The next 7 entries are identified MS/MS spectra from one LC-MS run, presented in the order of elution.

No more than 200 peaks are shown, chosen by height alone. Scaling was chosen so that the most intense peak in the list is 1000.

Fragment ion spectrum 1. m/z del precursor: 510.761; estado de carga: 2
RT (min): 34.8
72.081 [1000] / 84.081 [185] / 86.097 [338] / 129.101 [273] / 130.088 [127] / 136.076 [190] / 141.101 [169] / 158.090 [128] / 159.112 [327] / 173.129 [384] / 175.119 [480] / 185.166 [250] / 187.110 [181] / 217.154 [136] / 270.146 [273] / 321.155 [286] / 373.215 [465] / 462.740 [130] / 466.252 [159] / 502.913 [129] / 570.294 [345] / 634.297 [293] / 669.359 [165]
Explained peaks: 175.119 (y(1)), 373.215 (y(3)), 634.297 (y(5)), 187.110 (b(2)), 158.090 (y(1)-NH3), 270.146 (b(3)-H2O), 159.112 (a(2)), 72.081 (imm V)
Ranked matches: {"VSTVNM(ox)PTR": "confident"}
Formula: C41H73N13O15S
Intensity explained: 49%
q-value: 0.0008
Protein: Riboflavin biosynthesis protein RibBA (ribB, A0A0H2ZMP2)
Organism: Streptococcus pneumoniae
Residues the ladder does not order: V1-S2, T3-V4, N5-M6, P7-T8

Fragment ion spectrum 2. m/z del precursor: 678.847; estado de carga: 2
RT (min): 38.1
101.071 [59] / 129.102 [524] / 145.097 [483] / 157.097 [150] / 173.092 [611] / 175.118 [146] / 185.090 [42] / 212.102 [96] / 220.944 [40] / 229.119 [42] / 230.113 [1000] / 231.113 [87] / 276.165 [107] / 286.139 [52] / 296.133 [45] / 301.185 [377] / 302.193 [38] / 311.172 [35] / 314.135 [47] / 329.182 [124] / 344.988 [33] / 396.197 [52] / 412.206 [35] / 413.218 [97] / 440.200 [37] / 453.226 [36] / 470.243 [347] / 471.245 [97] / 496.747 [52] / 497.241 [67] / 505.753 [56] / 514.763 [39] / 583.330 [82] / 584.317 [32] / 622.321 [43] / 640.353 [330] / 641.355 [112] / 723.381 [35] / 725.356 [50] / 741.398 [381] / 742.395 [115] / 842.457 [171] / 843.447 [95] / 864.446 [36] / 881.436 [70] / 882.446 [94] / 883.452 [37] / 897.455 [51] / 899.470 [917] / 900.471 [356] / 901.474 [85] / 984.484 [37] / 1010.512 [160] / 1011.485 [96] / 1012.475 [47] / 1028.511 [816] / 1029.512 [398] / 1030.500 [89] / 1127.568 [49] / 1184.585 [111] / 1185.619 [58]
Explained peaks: 175.118 (y(1)), 276.165 (y(2)), 413.218 (y(3)), 470.243 (y(4)), 583.330 (y(5)), 640.353 (y(6)), 741.398 (y(7)), 842.457 (y(8)), 899.470 (y(9)), 1028.511 (y(10)), 514.763 (y(10)^2), 1127.568 (y(11)), 1184.585 (y(12)), 173.092 (b(2)), 230.113 (b(3)), 329.182 (b(4)), 396.197 (y(3)-NH3), 453.226 (y(4)-NH3), 723.381 (y(7)-H2O), 882.446 (y(9)-NH3), 1010.512 (y(10)-H2O), 1011.485 (y(10)-NH3), 505.753 (y(10)-H2O^2), 212.102 (b(3)-H2O), 311.172 (b(4)-H2O), 497.241 (b(6)-H2O), 145.097 (a(2)), 301.185 (a(4)), 129.102 (GV-CO internal), 157.097 (GV internal), 229.119 (VE internal), 286.139 (GVE internal), 296.133 (GHT internal), 471.245 (y(4) isotope), 641.355 (y(6) isotope), 742.395 (y(7) isotope), 883.452 (y(9)-NH3 isotope), 900.471 (y(9) isotope), 901.474 (y(9) 2nd isotope), 1029.512 (y(10) isotope)
Ranked matches: {"TAGVEGTTGIGHTR": "confident"}
Formula: C55H93N19O21
Intensity explained: 89%
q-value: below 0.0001
Protein: Glutamine--fructose-6-phosphate aminotransferase [isomerizing] (glmS, Q97SQ9)
Organism: Streptococcus pneumoniae
Residues the ladder does not order: T1-A2

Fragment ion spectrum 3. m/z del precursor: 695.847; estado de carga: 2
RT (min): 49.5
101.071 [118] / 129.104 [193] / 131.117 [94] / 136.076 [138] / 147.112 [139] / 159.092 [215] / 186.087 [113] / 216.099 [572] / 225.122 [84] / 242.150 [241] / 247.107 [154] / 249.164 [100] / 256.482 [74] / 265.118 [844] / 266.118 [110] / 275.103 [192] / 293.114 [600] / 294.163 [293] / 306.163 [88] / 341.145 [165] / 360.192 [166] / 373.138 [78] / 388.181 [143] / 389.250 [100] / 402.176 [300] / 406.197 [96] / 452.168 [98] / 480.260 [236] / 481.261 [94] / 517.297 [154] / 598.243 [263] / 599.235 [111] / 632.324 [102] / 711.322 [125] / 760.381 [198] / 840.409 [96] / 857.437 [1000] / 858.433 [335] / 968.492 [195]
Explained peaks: 147.112 (y(1)), 517.297 (y(4)), 632.324 (y(5)), 760.381 (y(7)), 857.437 (y(8)), 293.114 (b(2)), 406.197 (b(3)), 840.409 (y(8)-NH3), 275.103 (b(2)-H2O), 265.118 (a(2)), 242.150 (IQ internal), 341.145 (PGAD internal), 373.138 (DQE internal), 598.243 (PGADQE internal), 101.071 (imm Q), 136.076 (imm Y), 858.433 (y(8) isotope)
Ranked matches: {"EYIQPGADQEIK": "confident"}
Formula: C61H95N15O22
Intensity explained: 57%
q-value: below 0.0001
Protein: DNA gyrase subunit B (gyrB, P0A4L9)
Organism: Streptococcus pneumoniae
Residues the ladder does not order: E1-Y2, G6-A7, Q9-I11

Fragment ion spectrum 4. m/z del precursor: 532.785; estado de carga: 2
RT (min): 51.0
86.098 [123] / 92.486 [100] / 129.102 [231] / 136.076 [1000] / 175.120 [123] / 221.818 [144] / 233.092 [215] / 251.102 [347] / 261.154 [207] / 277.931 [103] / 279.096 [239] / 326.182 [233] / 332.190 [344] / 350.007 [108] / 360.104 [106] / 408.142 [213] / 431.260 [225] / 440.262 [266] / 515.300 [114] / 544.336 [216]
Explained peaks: 261.154 (y(2)), 332.190 (y(3)), 431.260 (y(4)), 544.336 (y(5)), 279.096 (b(2)), 408.142 (b(3)), 129.102 (y(1)-H2O), 251.102 (a(2)), 86.098 (imm L/I), 136.076 (imm Y)
Ranked matches: {"YDEIIVANK": "fairly confident", "YDEIVIANK": "doubtful"}
Formula: C48H77N11O16
Intensity explained: 68%
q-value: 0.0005
Protein: Lipoprotein, putative (SPD_0549, A0A0H2ZP28)
Organism: Streptococcus pneumoniae
Residues the ladder does not order: Y1-D2, N8-K9

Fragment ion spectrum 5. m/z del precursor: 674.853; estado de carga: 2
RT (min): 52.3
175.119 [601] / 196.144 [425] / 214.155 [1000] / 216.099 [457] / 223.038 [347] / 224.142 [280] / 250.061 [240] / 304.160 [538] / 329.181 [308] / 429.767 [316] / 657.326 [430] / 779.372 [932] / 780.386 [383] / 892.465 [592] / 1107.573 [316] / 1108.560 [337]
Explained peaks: 175.119 (y(1)), 779.372 (y(7)), 892.465 (y(8)), 329.181 (b(3)), 224.142 (b(2)-H2O), 214.155 (a(2)), 216.099 (SQ internal)
Ranked matches: {"QISQLSGGQFQR": "fairly confident"}
Formula: C57H93N19O19
Intensity explained: 56%
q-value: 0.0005
Protein: Manganese ABC transporter, ATP-binding protein (psaB, A0A0H2ZNF3)
Organism: Streptococcus pneumoniae
Residues the ladder does not order: Q1-S3, S6-Q11

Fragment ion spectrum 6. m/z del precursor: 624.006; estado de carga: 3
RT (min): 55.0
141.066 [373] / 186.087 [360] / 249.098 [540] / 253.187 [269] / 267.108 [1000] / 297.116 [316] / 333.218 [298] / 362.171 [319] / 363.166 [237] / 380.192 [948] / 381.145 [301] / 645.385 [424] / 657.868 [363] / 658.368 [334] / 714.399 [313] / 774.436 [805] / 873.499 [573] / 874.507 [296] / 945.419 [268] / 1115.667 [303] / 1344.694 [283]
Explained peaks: 333.218 (y(3)), 645.385 (y(6)), 774.436 (y(7)), 873.499 (y(8)), 657.868 (y(12)^2), 714.399 (y(13)^2), 186.087 (b(2)), 297.116 (b(3)-NH3), 658.368 (y(12)^2 isotope), 874.507 (y(8) isotope)
Ranked matches: {"ANQEIAQNKVEALQSVK": "fairly confident"}
Formula: C79H136N24O28
Intensity explained: 46%
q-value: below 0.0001
Protein: ATP synthase subunit b (atpF, Q04HT5)
Organism: Streptococcus pneumoniae
Residues the ladder does not order: A1-N2, Q3-E4, A6-K9, A12-Q14, S15-K17

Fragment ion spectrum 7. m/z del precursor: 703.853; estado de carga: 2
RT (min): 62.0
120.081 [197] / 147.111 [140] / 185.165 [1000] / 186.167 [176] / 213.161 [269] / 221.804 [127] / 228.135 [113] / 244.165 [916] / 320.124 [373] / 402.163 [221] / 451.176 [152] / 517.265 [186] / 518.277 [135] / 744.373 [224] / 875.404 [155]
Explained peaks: 147.111 (y(1)), 244.165 (y(2)), 517.265 (y(5)), 213.161 (b(2)), 744.373 (b(7)-H2O), 185.165 (a(2)), 228.135 (VQ internal), 320.124 (DGF internal), 402.163 (QTGD internal), 120.081 (imm F), 186.167 (a(2) isotope)
Ranked matches: {"VIDGFMVQTGDPK": "fairly confident"}
Formula: C62H99N15O20S
Intensity explained: 87%
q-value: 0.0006
Protein: Peptidyl-prolyl cis-trans isomerase (SPD_0672, A0A0H2ZR80)
Organism: Streptococcus pneumoniae
Residues the ladder does not order: V1-I2, D3-Q8, T9-D11

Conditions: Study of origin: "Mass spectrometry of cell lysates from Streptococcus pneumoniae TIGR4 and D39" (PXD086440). The study covers Streptococcus pneumoniae TIGR4 and Streptococcus pneumoniae D39. Enzymatic digestion was performed using trypsin. Spectra were acquired on Q Exactive HF.